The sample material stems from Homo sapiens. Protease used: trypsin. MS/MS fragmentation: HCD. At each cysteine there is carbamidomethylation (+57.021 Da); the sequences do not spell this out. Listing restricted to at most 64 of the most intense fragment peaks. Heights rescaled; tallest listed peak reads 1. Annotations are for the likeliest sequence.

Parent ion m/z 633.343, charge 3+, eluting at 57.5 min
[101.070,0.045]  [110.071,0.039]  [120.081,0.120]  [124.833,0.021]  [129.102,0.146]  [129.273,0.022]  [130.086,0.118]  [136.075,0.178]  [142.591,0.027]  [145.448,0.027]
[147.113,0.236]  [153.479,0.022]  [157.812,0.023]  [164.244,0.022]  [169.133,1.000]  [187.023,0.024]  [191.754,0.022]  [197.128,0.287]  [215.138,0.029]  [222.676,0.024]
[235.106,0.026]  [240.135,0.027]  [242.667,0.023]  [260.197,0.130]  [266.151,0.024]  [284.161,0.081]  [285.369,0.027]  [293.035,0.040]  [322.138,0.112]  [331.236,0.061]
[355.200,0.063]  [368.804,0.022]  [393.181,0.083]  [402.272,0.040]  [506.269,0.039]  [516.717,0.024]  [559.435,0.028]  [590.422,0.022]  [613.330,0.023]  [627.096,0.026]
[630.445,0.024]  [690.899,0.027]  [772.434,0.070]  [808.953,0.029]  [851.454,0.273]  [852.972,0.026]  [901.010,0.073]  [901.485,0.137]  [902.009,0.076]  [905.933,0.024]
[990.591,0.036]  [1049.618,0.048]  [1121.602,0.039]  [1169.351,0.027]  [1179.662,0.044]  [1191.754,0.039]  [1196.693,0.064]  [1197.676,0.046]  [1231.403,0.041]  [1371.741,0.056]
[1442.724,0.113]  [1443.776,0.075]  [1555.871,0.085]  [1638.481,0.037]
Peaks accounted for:
ion	m/z
imm Q	101.070
imm F	120.081
y1-H2O	129.102
y1-NH3	130.086
imm Y	136.075
y1	147.113
a2	169.133
b2	197.128
int AY	235.106
y2	260.197
b3-H2O	266.151
b3	284.161
int SAY	322.138
y3	331.236
b4	355.200
int SAYA	393.181
y4	402.272
y15++	851.454
First choice: PVSAYALFFRDTQAAIK
P(correct): 90%
Runners-up: n/a
PTMs: none; Formula: C89H136N22O24; Explained intensity: 62%; Precursor neutral mass: 1897.007 Da; Order taken from the database: P1-V2, Y5-Q13